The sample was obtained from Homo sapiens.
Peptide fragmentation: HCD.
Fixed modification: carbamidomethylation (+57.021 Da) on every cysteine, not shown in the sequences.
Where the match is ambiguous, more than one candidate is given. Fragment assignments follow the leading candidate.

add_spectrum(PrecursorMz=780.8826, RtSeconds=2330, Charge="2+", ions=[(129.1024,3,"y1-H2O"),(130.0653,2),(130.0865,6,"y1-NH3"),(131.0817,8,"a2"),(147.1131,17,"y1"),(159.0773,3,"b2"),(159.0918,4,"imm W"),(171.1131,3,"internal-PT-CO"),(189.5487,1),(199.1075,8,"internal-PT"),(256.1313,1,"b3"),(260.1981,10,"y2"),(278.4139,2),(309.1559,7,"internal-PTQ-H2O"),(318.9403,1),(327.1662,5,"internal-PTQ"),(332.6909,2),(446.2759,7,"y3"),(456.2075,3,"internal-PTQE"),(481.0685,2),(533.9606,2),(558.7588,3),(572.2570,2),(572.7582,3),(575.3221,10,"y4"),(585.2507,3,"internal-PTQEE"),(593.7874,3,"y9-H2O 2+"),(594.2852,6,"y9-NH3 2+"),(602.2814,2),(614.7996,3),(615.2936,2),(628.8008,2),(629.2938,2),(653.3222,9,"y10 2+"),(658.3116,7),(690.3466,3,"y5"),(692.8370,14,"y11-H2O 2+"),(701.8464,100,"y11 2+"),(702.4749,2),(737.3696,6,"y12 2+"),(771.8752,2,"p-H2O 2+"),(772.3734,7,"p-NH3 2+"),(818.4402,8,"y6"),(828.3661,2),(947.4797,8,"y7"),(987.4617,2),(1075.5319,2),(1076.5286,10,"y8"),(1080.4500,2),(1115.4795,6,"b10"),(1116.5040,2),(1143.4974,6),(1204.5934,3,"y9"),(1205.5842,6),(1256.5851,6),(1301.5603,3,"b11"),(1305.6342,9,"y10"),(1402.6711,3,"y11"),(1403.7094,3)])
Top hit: SAPTQEEKDEWIK
Certainty: 99%
Modified residues: none
Calculated monoisotopic mass: 1559.7468 Da
Protein match: Cytohesin-2 (CYTH2, Q99418)
Precursor neutral mass: 1559.751 Da